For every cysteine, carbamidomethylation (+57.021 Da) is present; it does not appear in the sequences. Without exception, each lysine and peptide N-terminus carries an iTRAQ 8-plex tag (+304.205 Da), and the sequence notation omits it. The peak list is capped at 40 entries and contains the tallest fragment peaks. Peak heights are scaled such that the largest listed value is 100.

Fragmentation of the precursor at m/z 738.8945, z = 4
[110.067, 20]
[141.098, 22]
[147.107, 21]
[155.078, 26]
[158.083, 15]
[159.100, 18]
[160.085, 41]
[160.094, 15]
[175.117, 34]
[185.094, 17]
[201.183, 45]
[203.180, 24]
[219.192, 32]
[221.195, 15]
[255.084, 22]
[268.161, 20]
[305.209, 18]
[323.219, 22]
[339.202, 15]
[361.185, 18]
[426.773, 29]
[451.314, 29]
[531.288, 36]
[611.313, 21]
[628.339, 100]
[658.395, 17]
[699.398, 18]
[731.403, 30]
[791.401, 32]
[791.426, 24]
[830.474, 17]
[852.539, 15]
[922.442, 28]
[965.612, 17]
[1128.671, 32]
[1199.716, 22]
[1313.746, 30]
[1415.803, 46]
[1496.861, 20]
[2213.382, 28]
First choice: GGPGSAVSPYPSFNVSSDVAALHK
Chance of being right: 0.60
Could also be: none
Neutral mass: 2951.549 Da
Assignments: 451.314 y1, 531.288 y12 3+, 731.403 b6, 830.474 b7, 1313.746 y10-NH3

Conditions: The biological material was derived from Mus musculus. Sample conditions: material: cultured fibroblast cells; time: 24 h treatment; medium: DMEM with 10% fetal bovine serum; mixed in run: normal NIH-3T3 and Ras-transformed NIH-3T3 cells treated with vehicle (DMSO), geldanamycin, PU-H71 or pochoxime A. Proteins were cut into peptides with trypsin. Acquisition instrument: TripleTOF 5600.